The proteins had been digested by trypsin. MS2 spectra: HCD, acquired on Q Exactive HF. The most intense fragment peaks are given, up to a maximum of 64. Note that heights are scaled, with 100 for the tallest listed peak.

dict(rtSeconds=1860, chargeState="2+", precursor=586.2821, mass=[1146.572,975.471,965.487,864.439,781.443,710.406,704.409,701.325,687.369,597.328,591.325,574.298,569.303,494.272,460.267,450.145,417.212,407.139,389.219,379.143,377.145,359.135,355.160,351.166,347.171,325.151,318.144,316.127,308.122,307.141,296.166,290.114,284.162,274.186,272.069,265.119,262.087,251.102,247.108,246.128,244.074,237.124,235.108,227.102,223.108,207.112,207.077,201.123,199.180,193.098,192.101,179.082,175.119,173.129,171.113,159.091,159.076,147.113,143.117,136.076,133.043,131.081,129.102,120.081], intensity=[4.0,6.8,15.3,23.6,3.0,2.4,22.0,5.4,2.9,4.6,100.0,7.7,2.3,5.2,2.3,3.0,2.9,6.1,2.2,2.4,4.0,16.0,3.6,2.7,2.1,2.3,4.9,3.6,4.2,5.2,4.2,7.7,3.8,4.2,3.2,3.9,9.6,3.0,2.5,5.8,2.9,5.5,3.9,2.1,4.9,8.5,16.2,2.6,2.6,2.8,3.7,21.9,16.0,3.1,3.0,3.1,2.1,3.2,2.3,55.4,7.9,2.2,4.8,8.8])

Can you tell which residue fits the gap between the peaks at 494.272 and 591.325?
It works out to 97.053, which fits proline (P) (residue mass 97.053).

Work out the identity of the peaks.
y1 +R 175.119 | y2 +V 274.186 | y4 +GY 494.272 | y5 +P 591.325 | y5++ 296.166 | y6 +L 704.409 | y7 +C[Carbamidomethyl] 864.439 | y8 +T 965.487 | b1 +[Carbamyl]-Y 207.077 | b2 +T 308.122 | y5-NH3 574.298 | b2-H2O 290.114 | b3-H2O 450.145 | a1 179.082 | internal-TC[Carbamidomethyl]-H2O 244.074 | internal-TC[Carbamidomethyl] 262.087 | internal-PGY 318.144 | internal-PGYV 417.212 | imm. C(cam) 133.043 | imm. Y 136.076

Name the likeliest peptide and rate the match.
#1 [Carbamyl]-YTC[Carbamidomethyl]LPGYVR (high)

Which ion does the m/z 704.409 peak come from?
The m/z 704.409 peak is y6, meaning the last 6 residues (LPGYVR), charge 1+.

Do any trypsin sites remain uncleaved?
None.